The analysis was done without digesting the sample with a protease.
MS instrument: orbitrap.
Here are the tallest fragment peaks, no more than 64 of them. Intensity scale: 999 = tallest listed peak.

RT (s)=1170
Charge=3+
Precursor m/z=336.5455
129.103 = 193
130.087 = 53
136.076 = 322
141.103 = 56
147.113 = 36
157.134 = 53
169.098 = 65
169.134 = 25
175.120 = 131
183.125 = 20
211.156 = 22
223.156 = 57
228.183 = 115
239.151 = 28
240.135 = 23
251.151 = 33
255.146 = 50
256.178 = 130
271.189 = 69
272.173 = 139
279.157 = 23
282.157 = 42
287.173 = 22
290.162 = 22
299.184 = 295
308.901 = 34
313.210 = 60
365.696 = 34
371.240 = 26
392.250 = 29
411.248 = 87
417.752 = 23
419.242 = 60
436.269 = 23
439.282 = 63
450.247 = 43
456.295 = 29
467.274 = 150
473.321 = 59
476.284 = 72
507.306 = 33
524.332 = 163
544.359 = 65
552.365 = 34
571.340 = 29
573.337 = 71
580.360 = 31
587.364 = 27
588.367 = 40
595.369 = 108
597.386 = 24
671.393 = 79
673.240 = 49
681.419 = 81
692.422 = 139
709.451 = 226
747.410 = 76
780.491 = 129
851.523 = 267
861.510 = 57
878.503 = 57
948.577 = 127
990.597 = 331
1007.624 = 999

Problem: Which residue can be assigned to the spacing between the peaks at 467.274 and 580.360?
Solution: The step is 113.086; leucine or isoleucine (L/I) has residue mass 113.084 and matches it.

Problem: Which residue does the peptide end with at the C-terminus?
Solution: Arginine (R).

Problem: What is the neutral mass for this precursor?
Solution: Neutral mass: 1006.615 Da; formula: (m/z − 1.00728) × 3.

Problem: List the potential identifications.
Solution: RAAPALRPR (99%)

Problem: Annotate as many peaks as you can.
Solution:
mz,ion
1007.624,precursor
299.184,b3
851.523,y8
709.451,y6
524.332,y4-NH3
467.274,b5
692.422,y6-NH3
272.173,y2
175.120,y1
780.491,y7
595.369,y5-NH3
411.248,y3-NH3
271.189,a3
439.282,a5
255.146,y2-NH3
450.247,b5-NH3
282.157,b3-NH3
552.365,a6
580.360,b6
240.135,int. AAP
417.752,y8-NH3^2

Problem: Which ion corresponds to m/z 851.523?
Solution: The annotation at m/z 851.523 is y8, which stands for the last 8 residues (AAPALRPR), charge 1+.

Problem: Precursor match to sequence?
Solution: m/z calculated: 336.5456. Resulting error: -0.2 ppm.

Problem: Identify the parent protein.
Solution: Laminin subunit gamma-1 (LAMC1, P11047), residues 6 to 14.